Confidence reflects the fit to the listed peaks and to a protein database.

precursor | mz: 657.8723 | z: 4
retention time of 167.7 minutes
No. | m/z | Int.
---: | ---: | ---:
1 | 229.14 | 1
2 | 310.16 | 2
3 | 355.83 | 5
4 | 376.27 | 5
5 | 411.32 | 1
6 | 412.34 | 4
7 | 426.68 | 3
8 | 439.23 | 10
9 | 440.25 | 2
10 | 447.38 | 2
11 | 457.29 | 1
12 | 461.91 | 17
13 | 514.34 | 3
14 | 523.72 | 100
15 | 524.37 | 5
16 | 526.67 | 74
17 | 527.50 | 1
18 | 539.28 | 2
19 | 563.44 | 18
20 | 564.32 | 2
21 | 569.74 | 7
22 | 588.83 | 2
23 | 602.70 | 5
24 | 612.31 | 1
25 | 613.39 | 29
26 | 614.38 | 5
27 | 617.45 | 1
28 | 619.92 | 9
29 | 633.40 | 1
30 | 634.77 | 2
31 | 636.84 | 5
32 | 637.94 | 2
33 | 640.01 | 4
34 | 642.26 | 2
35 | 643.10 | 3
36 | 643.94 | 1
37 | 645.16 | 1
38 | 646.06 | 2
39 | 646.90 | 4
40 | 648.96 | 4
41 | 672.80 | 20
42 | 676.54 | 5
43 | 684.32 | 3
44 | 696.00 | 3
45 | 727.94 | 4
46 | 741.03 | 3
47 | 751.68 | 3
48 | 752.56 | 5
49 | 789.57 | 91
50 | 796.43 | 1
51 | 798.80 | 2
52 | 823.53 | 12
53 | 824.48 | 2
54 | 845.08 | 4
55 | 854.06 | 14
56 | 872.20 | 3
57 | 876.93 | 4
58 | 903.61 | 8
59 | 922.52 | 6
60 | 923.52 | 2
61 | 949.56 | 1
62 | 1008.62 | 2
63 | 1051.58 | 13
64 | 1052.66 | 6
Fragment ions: 376.27 y1 +K[TMT6plex], 563.44 y8(2+), 619.92 y9(2+) +L, 676.54 y10(2+) +I, 741.03 y11(2+) +E, 789.57 y12(2+) +P, 526.67 y12(3+), 854.06 y13(2+) +E, 903.61 y14(2+) +V, 1008.62 y16(2+) +PI, 672.80 y16(3+), 514.34 b3 +[TMT6plex]-NGI, 613.39 b4 +V, 823.53 b6 +PI, 922.52 b7 +V, 461.91 b7(2+), 1051.58 b8 +E, 696.00 b11(2+) +PEI, 752.56 b12(2+) +L, 614.38 b4 M+1, 824.48 b6 M+1, 923.52 b7 M+1, 1052.66 b8 M+1
Putative peptide: [TMT6plex]-NGIVPIVEPEILPDGDHDLK[TMT6plex]
Match probability: 99%
Other candidates: none found
Mods: a TMT 6/10/11-plex tag on the N-terminus and a TMT 6/10/11-plex tag on K20
Calculated monoisotopic mass: 2627.4576 Da
Share of listed intensity explained: 62%
Backbone bonds with an ion: 10 of 19
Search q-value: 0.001
Neutral mass: 2627.460 Da
Specificity: one end was not made by the enzyme
Order not shown by the fragments: N1-I3, P5-I6, P13-L19

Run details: The sample is from Homo sapiens. Experimental condition: run type: fraction series; strain: Jurkat; material: cells; health: T-cell acute lymphoblastic leukemia cell line; time: 4 hours; tmt channels: vehicle (DMSO) x3, ALV1 1 µM, ALV2 1 µM; fraction: 2. Protease: trypsin. The instrument was Orbitrap Fusion Lumos, and the fragmentation method was CID. Fragment masses are of low resolution, good to about 0.5 m/z.